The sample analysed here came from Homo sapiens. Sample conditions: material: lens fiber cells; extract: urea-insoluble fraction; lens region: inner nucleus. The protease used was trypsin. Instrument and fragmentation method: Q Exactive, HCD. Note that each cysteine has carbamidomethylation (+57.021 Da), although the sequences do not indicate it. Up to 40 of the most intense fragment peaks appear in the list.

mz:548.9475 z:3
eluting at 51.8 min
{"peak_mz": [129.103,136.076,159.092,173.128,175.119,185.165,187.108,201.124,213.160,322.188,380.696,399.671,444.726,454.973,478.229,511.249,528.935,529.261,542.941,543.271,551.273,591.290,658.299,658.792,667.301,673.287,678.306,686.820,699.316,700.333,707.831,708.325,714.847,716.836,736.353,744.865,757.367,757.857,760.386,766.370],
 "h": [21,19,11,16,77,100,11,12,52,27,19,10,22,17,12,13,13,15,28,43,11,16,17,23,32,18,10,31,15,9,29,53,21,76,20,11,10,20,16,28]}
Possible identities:
1) LVVFELENFQGRR, carrying a calcium ion in place of two protons (+37.947 Da) at an undetermined site: 40%
2) something unlisted: 60%
Neutral mass: 1643.821 Da
Labelled peaks:
m/z 175.119: y1
m/z 185.165: a2
m/z 213.160: b2
m/z 380.696: y6-NH3++
m/z 444.726: y7-H2O++
m/z 478.229: y11+++
m/z 511.249: y12+++
m/z 542.941: parent-H2O+++
m/z 543.271: parent-NH3+++
m/z 658.299: y10-H2O++
m/z 658.792: y10-NH3++
m/z 667.301: y10++
m/z 707.831: y11-H2O++
m/z 708.325: y11-NH3++
m/z 716.836: y11++
m/z 757.367: y12-H2O++
m/z 757.857: y12-NH3++
m/z 760.386: y6-NH3
m/z 766.370: y12++